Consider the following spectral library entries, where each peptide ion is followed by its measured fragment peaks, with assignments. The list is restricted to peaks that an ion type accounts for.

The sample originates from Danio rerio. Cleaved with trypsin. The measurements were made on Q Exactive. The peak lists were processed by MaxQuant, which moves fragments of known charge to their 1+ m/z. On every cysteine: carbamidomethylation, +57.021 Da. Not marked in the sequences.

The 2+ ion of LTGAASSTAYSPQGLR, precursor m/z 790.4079
    101.072, 5% <Imm-Q>
    129.065, 5% <int. GA>
    136.076, 8% <Imm-Y>
    159.077, 7% <int. TG>
    175.119, 24% <y1>
    185.092, 5% <int. SP>
    187.144, 12% <a2>
    197.128, 6% <b2-H2O>
    200.103, 4% <int. GAA>
    215.139, 8% <b2>
    226.118, 5% <int. PQ>
    230.114, 16% <int. TGA>
    254.150, 24% <b3-H2O>
    272.161, 10% <b3>
    288.202, 100% <y2>
    301.150, 15% <int. TGAA>
    345.225, 5% <y3>
    570.340, 27% <y5>
    657.363, 27% <y6>
    820.429, 41% <y7>
    891.464, 38% <y8>
    992.514, 24% <y9>
    1079.545, 35% <y10>
    1166.572, 51% <y11>
    1237.617, 33% <y12>
    1365.662, 17% <y14>
Confidence: 0.99

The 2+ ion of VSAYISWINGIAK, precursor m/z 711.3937
    129.102, 16% <y1-H2O>
    130.086, 11% <y1-NH3>
    136.076, 94% <Imm-Y>
    147.113, 18% <y1>
    159.091, 10% <Imm-W>
    159.113, 19% <a2>
    169.097, 34% <b2-H2O>
    187.108, 20% <b2>
    201.123, 29% <y2-NH3>
    207.113, 20% <int. AY-CO>
    218.150, 17% <y2>
    235.107, 21% <int. AY>
    240.134, 68% <b3-H2O>
    249.160, 13% <int. YI-CO>
    258.145, 29% <b3>
    277.154, 11% <int. YI>
    285.155, 11% <int. ING>
    322.140, 26% <int. SAY>
    388.256, 10% <y4>
    393.213, 30% <a4>
    421.210, 18% <b4>
    502.299, 20% <y5>
    615.381, 24% <y6>
    801.463, 22% <y7>
    888.493, 100% <y8>
    1001.577, 46% <y9>
    1164.635, 13% <y10>
Confidence: 0.99

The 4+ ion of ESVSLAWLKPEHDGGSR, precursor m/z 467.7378
    102.055, 9% <a1>
    110.072, 14% <Imm-H>
    159.092, 25% <Imm-W>
    159.112, 14% <int. SV-CO>
    173.128, 66% <int. SL-CO>
    175.119, 7% <y1>
    187.108, 7% <int. SV>
    199.071, 8% <b2-H2O>
    201.123, 27% <int. SL>
    242.186, 8% <int. LK>
    258.123, 24% <int. AW>
    376.193, 20% <y4>
    427.882, 8% <y11+++>
    491.221, 11% <y5>
    628.279, 16% <y6>
    854.372, 100% <y8>
    982.466, 40% <y9>
    1095.551, 18% <y10>
    1281.631, 22% <y11>
    1352.667, 52% <y12>
    1465.750, 6% <y13>
    1552.781, 8% <y14>
Confidence: 0.99

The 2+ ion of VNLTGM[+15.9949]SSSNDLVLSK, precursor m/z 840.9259
    129.102, 18% <y1-H2O>
    130.086, 11% <y1-NH3>
    147.113, 26% <y1>
    173.129, 4% <int. LS-CO>
    186.124, 11% <a2>
    187.144, 5% <int. LT-CO>
    197.092, 11% <b2-NH3>
    200.140, 11% <int. NL-CO>
    201.123, 6% <int. LS>
    214.118, 100% <b2>
    215.139, 7% <int. LT>
    216.136, 5% <y2-H2O>
    228.134, 8% <int. NL>
    234.145, 32% <y2>
    327.202, 15% <b3>
    329.180, 4% <int. NLT>
    347.229, 38% <y3>
    410.235, 4% <b4-H2O>
    428.251, 5% <b4>
    446.298, 12% <y4>
    559.381, 6% <y5>
    962.511, 15% <y9>
    1049.545, 34% <y10>
    1189.597, 20% <y12-CH4SO>
    1253.591, 29% <y12>
    1290.645, 8% <y13-CH4SO>
    1354.638, 21% <y13>
Confidence: 0.99

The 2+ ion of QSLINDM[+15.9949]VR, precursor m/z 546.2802
    101.071, 31% <a1>
    175.119, 38% <y1>
    198.087, 43% <b2-H2O>
    199.071, 17% <b2-NH3>
    216.098, 29% <b2>
    311.172, 22% <b3-H2O>
    586.294, 73% <y5-CH4SO>
    650.291, 100% <y5>
    699.379, 44% <y6-CH4SO>
    763.376, 44% <y6>
    812.462, 43% <y7-CH4SO>
    876.458, 31% <y7>
Confidence: 0.99